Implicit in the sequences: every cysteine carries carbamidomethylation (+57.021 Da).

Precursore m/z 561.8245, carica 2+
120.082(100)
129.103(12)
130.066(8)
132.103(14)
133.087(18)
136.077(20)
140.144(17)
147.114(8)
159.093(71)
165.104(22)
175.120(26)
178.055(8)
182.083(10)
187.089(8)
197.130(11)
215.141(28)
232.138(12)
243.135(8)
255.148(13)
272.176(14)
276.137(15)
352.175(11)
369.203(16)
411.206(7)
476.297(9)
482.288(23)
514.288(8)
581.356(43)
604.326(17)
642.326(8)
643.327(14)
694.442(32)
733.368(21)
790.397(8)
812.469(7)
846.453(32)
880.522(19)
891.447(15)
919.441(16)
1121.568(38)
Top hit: ELWLVIHGR
Estimated probability: 99%
Also possible: none in contention
Formula: C53H83N15O12
Calculated monoisotopic mass: 1121.6346 Da
Backbone bonds with an ion: 6 of 8
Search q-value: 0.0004
Source protein: Cytochrome b5 type B (CYB5B, O43169)
Taxon: Homo sapiens
Neutral mass: 1121.634 Da
Order not fixed by the main ion series: E1-L2, H7-G8
Interpreted peaks:
175.120 y1 +R
369.203 y3 +HG
482.288 y4 +I
581.356 y5 +V
694.442 y6 +L
880.522 y7 +W
243.135 b2 +EL
352.175 y3-17
411.206 b3-18
215.141 a2
159.093 W immonium

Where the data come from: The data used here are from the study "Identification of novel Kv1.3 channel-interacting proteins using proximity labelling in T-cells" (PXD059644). Sampled organism(s): Homo sapiens. Conditions of this sample: strain: Jurkat clone E6-1; material: cells; medium: RPMI-1640 with 10% FBS. The digesting enzyme was trypsin. Spectra from Q Exactive. The software merged each recognised isotope cluster into one peak at charge 1.